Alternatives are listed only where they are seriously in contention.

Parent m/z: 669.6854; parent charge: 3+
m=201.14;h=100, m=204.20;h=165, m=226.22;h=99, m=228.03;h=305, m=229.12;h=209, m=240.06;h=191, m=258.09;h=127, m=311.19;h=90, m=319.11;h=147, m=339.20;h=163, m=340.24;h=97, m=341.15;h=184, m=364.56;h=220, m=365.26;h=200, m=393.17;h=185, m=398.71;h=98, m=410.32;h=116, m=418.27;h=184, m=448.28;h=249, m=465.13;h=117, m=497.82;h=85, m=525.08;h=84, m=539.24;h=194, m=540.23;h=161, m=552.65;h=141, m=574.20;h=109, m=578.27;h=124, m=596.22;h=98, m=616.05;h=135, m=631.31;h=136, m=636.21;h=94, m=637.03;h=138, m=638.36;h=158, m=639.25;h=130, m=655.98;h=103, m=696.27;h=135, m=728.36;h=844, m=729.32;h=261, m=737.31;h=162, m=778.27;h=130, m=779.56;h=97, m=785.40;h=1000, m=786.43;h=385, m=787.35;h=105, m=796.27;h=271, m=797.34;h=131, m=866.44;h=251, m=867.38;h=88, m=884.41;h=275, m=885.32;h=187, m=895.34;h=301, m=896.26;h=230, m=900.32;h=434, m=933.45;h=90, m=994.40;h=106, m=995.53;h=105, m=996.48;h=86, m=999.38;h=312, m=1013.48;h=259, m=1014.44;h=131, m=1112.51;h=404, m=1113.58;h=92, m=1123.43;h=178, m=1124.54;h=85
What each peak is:
204.20,y2 +GK
319.11,y3 +D
418.27,y4 +V
574.20,y6 +GV
631.31,y7 +G
728.36,y8 +P
785.40,y9 +G
393.17,y9 2+
884.41,y10 +V
1013.48,y11 +E
1112.51,y12 +V
258.09,b2 +EQ
596.22,b5 +PQI
796.27,b7 +AE
895.34,b8 +V
994.40,b9 +V
1123.43,b10 +E
240.06,b2-H2O
465.13,b4-H2O
578.27,b5-H2O
778.27,b7-H2O
866.44,y10-H2O or y18-H2O 2+
729.32,y8 isotope
786.43,y9 isotope
797.34,b7 isotope
885.32,y10 isotope
1014.44,y11 isotope
1113.58,y12 isotope
1124.54,b10 isotope
Candidates:
1. EQPQIAEVVEVGPGGVVDGK - 0.99
Theoretical neutral mass: 2006.0320 Da
Matched intensity: 56%
Source protein: Co-chaperonin GroES (groES, D6GT66)
Taxon: Filifactor alocis
Precursor neutral mass: 2006.034 Da
Stretches of unproven order: E1-Q2, P3-I5, A6-E7, G15-V16, G19-K20

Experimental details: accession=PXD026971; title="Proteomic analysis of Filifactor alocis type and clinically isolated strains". The sample was obtained from Filifactor alocis. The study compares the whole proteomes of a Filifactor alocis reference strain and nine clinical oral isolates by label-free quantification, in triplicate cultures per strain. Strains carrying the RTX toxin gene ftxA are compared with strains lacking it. The sample: material: cells; medium: fastidious anaerobe agar; time: 3 days; extract: tryptic digest (PreOmics iST). The proteins underwent trypsin digestion. Measured on Orbitrap Fusion (HCD). Fragments were measured at unit resolution, so match them within 0.5 m/z.